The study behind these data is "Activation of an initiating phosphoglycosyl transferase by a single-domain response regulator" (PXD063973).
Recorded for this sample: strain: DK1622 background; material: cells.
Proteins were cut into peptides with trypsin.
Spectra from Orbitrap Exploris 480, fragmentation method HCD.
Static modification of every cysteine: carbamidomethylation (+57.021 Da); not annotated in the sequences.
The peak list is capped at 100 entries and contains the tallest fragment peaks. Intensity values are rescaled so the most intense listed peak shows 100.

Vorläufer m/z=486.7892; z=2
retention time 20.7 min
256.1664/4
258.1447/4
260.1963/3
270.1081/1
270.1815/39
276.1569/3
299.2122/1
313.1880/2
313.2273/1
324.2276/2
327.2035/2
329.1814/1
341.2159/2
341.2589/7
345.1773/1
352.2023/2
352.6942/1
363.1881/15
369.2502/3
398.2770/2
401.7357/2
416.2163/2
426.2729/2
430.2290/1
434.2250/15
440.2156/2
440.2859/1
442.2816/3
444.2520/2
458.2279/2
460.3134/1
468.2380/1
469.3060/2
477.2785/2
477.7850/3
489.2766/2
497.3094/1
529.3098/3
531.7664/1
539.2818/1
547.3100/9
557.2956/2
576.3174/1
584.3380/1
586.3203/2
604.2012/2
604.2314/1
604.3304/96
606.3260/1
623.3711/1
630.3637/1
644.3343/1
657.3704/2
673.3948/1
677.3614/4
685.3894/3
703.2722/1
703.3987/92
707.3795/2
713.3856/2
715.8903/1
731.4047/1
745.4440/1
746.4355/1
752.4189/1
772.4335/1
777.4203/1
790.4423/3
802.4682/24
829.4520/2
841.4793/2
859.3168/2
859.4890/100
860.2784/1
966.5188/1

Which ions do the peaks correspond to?
m/z 256.1664: internal GVV
m/z 258.1447: y2-H2O
m/z 270.1815: b3
m/z 276.1569: y2
m/z 313.1880: internal GVVG
m/z 329.1814: internal GLAS
m/z 341.2159: internal VGLA
m/z 345.1773: y3-H2O
m/z 352.2023: y7²⁺
m/z 363.1881: y3
m/z 369.2502: b4
m/z 398.2770: a5
m/z 401.7357: y8²⁺
m/z 416.2163: y4-H2O
m/z 426.2729: b5
m/z 434.2250: y4
m/z 477.7850: precursor-H2O²⁺
m/z 547.3100: y5
m/z 586.3203: y6-H2O
m/z 604.3304: y6
m/z 685.3894: y7-H2O
m/z 703.3987: y7
m/z 802.4682: y8
m/z 841.4793: y9-H2O
m/z 859.4890: y9

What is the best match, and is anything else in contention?
IGVVGLASEK
Probability correct: 99%
Runners-up: n/a

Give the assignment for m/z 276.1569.
mz=276.1569; ion=y2; description=the last 2 residues (EK), charge 1+

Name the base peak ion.
The signal at m/z 859.4890 is annotated y9: the last 9 residues (GVVGLASEK), charge 1+.

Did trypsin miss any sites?
The peptide contains none.

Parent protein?
5'-nucleotidase family protein (MXAN_2470, Q1D9I3), residues 195 to 204.